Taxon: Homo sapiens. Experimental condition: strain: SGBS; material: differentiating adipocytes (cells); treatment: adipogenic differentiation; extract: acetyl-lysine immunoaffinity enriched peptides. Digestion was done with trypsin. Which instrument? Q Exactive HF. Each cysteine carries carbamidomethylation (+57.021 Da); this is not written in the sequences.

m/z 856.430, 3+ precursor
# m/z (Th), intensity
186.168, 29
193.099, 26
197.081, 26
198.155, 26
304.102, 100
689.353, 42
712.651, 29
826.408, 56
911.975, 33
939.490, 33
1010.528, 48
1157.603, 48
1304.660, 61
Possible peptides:
- GLGESGVFLGCSVFFAIHDAVSAAR	highly likely, 90%
Chemical formula: C115H175N31O34S; Calculated monoisotopic mass: 2566.2638 Da; Cleavages seen: 6 of 24; Protein match: Aldehyde oxidase (AOX1, Q06278); Protein positions: 1267-1291; Species: Homo sapiens; Order not shown by the fragments: G1-V13, D19-R25
Annotated peaks:
y7: 689.35
y8: 826.41
y9: 939.49
y10: 1010.53
y11: 1157.60
y12: 1304.66